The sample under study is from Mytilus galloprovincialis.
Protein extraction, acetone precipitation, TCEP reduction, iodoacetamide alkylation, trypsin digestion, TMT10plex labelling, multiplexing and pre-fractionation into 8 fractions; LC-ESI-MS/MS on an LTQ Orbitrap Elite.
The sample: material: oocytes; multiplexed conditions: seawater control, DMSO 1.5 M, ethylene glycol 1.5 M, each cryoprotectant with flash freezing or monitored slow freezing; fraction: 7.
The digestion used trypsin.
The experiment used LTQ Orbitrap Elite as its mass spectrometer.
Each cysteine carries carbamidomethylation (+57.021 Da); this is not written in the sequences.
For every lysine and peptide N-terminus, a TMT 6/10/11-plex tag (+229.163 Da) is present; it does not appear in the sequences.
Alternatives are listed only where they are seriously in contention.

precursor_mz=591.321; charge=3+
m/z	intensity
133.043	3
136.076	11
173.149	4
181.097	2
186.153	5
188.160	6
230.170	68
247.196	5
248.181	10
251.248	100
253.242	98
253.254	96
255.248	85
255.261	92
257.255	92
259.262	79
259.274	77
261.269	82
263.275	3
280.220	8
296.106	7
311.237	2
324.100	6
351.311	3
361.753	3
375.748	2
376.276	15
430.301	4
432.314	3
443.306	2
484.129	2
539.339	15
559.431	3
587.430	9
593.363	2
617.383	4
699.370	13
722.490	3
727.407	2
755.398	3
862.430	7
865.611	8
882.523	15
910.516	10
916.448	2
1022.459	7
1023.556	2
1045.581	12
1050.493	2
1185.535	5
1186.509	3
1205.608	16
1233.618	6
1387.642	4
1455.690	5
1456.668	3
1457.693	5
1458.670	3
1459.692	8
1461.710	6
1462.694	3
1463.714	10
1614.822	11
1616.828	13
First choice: KYCYCYK
Reliability: very likely
PTMs: only the fixed ones | Chemical formula: C73[13C]12H129N14[15N]3O19S2 | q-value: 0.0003 | Taxon: Mytilus galloprovincialis | Neutral mass: 1770.941 Da | Order taken from the database: none
Identified fragments: 230.170 = tag ion, 539.339 = y2, 882.523 = a3, 376.276 = y1, 699.370 = y3, 136.076 = imm. Y, 910.516 = b3, 587.430 = b1, 862.430 = y4, 1022.459 = y5, 1233.618 = b5, 1185.535 = y6, 559.431 = a1, 133.043 = imm. C(cam), 722.490 = a2, 375.748 = b2^2+